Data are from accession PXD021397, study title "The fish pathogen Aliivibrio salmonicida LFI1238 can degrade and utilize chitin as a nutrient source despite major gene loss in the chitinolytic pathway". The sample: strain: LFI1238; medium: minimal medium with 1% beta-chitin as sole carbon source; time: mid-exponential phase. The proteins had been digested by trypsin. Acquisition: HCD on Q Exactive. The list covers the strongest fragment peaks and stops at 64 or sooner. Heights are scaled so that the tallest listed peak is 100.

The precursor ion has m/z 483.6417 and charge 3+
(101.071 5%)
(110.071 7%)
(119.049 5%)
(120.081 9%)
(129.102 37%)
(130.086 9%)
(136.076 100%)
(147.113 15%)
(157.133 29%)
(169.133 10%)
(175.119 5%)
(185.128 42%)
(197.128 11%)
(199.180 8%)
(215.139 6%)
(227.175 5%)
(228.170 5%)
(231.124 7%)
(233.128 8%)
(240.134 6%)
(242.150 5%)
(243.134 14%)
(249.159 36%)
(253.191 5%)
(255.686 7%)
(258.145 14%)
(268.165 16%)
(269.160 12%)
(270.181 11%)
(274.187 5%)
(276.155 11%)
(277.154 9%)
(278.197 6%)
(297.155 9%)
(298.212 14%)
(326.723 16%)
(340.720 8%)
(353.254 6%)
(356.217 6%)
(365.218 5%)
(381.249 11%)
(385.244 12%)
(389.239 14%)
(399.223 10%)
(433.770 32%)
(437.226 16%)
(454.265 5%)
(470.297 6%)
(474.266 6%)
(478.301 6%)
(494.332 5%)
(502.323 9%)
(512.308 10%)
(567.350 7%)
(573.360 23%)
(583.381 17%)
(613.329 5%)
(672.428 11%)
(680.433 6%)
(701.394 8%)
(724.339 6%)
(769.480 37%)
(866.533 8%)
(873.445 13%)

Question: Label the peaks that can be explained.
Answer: 147.11 y1 +K, 276.16 y2 +E, 389.24 y3 +L, 502.32 y4 +I, 573.36 y5 +A, 672.43 y6 +V, 769.48 y7 +P, 385.24 y7++, 866.53 y8 +P, 433.77 y8++, 228.17 b2 +VK, 470.30 b4 +EL, 583.38 b5 +L, 680.43 b6 +P, 340.72 b6++, 129.10 y1-H2O, 130.09 y1-NH3, 258.15 y2-H2O, 268.17 PVA internal, 298.21 AIL internal, 356.22 ELL internal, 365.22 PPVA internal, 381.25 PVAI internal, 478.30 PPVAI internal, 494.33 PVAIL internal

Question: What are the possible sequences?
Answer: VKELLPPVAILEK, 99%

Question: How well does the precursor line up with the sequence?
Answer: That is an error of +1.3 ppm, since the calculated m/z is 483.6411.

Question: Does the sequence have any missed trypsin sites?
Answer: The count is 1, after K2.

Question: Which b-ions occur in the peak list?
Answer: b2, b4, b5 and b6.